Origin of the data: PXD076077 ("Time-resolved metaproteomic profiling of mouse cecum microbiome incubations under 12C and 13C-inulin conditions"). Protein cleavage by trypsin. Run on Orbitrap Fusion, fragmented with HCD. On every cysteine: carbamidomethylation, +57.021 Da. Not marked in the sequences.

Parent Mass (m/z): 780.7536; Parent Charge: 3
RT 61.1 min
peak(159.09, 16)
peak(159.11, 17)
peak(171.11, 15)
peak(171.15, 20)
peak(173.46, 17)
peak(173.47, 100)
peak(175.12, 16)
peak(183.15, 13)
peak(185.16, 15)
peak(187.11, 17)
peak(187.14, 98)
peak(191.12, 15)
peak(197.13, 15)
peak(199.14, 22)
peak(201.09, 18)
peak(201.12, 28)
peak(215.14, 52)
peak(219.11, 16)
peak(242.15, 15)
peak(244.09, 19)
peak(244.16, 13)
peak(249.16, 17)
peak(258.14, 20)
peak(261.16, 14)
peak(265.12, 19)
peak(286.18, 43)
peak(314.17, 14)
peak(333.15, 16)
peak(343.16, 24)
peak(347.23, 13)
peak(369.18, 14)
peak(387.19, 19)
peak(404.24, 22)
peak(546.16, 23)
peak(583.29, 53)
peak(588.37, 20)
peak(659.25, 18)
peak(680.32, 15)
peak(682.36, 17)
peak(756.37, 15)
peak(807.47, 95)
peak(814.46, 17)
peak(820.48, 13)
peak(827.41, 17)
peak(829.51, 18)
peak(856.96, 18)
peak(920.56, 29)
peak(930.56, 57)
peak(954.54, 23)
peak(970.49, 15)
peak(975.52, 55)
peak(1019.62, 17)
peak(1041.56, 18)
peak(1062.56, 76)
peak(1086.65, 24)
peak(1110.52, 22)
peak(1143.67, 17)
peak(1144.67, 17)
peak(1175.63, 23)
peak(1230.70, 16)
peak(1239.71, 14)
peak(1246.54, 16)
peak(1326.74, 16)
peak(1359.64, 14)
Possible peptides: {"TIAVQDPTSTSGYVLPIAELHK": "probable, 90%"}
Modified residues: none; Formula: C105H170N26O34; Theoretical neutral mass: 2339.2373 Da; Precursor error: +0.7 ppm; Bonds covered: 8 of 21; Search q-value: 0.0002; Observed mass: 2339.239 Da
Interpreted peaks: 187.14 a2, 197.13 b2-H2O, 215.14 b2, 286.18 b3, 314.17 int(IAE), 343.16 int(VQD), 387.19 int(PTST), 404.24 y7++, 807.47 y7, 856.96 y16++, 920.56 y8, 1019.62 y9, 1239.71 y11, 1326.74 y12